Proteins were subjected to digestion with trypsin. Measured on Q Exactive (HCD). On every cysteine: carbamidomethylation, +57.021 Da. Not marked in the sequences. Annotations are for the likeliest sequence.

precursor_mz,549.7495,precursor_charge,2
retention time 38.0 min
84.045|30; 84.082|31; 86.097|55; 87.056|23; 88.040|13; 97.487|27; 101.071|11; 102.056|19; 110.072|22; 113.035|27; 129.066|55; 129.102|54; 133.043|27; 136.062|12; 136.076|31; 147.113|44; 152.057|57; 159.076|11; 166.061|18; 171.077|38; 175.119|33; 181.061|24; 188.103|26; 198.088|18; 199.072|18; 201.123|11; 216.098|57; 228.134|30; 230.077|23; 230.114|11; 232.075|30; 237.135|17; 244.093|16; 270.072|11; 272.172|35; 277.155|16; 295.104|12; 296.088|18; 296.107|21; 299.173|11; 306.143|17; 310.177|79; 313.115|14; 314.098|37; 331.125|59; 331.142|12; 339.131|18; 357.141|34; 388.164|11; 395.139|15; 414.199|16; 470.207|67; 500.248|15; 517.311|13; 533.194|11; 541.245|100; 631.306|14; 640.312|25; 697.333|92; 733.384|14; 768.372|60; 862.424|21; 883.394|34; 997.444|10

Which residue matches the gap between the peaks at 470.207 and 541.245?
The residue mass of alanine (A) is 71.037, which matches the gap of 71.038.

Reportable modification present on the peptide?
No reportable modification.

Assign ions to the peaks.
| m/z | ion |
|---|---|
| 84.08 | imm. K-NH3 |
| 87.06 | imm. N |
| 88.04 | imm. D |
| 101.07 | internal AG-CO |
| 129.07 | internal AG |
| 129.10 | y1-H2O |
| 133.04 | imm. C(cam) |
| 136.08 | imm. Y |
| 147.11 | y1 |
| 188.10 | a2 |
| 198.09 | b2-H2O |
| 199.07 | b2-NH3 |
| 216.10 | b2 |
| 228.13 | internal AGV |
| 230.08 | internal ND |
| 232.08 | internal AC |
| 244.09 | internal DAG |
| 299.17 | internal AGVA |
| 310.18 | y2 |
| 313.12 | b3-H2O |
| 314.10 | b3-NH3 |
| 331.13 | b3 |
| 331.14 | internal VAC |
| 388.16 | internal GVAC |
| 395.14 | internal ACY |
| 470.21 | y3 |
| 541.25 | y4 |
| 640.31 | y5 |
| 697.33 | y6 |
| 768.37 | y7 |
| 883.39 | y8 |
| 997.44 | y9 |

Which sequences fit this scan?
TNDAGVACYK
ID confidence: high

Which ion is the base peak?
m/z 541.245 is due to y4, that is, the last 4 residues (ACYK), charge 1+.